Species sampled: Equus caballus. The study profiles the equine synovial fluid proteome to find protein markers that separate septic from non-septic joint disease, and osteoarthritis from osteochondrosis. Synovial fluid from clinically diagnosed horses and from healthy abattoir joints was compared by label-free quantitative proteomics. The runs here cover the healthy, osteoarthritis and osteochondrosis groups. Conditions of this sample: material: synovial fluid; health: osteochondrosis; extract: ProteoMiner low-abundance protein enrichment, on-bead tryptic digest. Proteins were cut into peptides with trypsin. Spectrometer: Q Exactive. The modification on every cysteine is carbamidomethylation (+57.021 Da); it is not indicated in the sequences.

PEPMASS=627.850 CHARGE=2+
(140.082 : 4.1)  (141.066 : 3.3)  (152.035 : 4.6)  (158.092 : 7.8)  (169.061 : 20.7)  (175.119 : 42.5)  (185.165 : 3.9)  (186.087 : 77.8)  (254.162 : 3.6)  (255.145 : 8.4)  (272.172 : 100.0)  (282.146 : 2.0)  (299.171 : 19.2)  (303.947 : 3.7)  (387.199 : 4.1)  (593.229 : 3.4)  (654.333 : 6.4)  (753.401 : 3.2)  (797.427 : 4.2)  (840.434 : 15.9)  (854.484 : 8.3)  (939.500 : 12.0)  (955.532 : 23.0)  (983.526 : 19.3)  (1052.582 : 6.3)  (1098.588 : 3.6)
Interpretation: GQIVSVNREPR
Est. probability: 0.99
Alternatives: nothing close
PTMs: none
Molecular formula: C52H91N19O17
Matched intensity: 92%
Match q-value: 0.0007
Marked peaks: 272.172 = y2+; 186.087 = b2+; 175.119 = y1+; 955.532 = a9+; 169.061 = b2-NH3+; 983.526 = b9+; 299.171 = b3+; 840.434 = y7-NH3+; 939.500 = y8-NH3+; 255.145 = y2-NH3+; 854.484 = b8+; 158.092 = a2+; 654.333 = y5-NH3+; 1052.582 = y9-NH3+; 254.162 = y2-H2O+; 753.401 = y6-NH3+; 282.146 = b3-NH3+